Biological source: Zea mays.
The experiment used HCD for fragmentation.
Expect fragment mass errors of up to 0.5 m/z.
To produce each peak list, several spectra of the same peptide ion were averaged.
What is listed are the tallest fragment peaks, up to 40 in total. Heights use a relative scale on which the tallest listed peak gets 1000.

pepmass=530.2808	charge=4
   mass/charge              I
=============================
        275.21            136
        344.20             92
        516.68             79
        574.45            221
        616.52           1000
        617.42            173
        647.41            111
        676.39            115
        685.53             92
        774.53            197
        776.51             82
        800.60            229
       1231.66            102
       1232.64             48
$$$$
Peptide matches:
* AQAHMHLVDLDLAEADIKK - fairly high, 90%
Modifications: none
Explained intensity: 71%
Peaks accounted for: y2 275.21 | y5 574.45 | b11(2+) 616.52 | b6 676.39 | y6-18 685.53 | y7 774.53 | b11 1231.66 | b11 M+1 1232.64